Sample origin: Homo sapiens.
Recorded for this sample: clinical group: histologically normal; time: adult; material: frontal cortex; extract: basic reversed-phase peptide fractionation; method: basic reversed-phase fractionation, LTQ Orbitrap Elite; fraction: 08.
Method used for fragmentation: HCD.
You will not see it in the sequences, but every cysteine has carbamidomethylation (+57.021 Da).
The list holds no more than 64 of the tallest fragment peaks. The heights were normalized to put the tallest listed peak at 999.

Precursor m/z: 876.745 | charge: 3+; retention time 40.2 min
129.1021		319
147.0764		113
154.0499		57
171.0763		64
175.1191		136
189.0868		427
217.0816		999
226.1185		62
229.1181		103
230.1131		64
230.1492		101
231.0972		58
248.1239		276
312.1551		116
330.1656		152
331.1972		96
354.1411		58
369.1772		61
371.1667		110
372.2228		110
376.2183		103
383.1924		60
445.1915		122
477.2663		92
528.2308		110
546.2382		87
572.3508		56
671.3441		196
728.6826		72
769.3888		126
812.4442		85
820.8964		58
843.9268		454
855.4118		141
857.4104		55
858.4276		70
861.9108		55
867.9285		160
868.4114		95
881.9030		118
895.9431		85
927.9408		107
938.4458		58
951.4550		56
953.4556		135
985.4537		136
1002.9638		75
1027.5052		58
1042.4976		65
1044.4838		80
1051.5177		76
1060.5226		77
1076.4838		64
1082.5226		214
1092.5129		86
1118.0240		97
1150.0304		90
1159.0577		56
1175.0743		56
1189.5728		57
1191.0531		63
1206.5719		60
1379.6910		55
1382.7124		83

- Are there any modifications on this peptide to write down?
  Yes, this peptide has oxidation on M18.

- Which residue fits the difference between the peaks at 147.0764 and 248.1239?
  The two peaks differ by 101.0475; this matches threonine (T), residue mass 101.0477.

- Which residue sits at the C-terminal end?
  Q = glutamine.

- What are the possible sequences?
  {"SELDTIDSQHRVHEDIEM[+15.9949]TKTQ": "99%"}

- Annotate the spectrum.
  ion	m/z
y1	147.0764
a2	189.0868
b2	217.0816
internal LD	229.1181
y2-18	230.1131
internal TK	230.1492
y2-17	231.0972
y2	248.1239
b3-18	312.1551
b3	330.1656
internal TKT	331.1972
y3	376.2183
b4	445.1915
y4	477.2663
b5-18	528.2308
b5	546.2382
precursor-64^3	855.4118
b15^2	881.9030
y15-64^2	895.9431
y15^2	927.9408
b16^2	938.4458
y16-64^2	953.4556
y16^2	985.4537
b17^2	1002.9638
y18-64^2	1060.5226
b18^2	1076.4838
y18^2	1092.5129
y19^2	1150.0304
b20^2	1191.0531
y20^2	1206.5719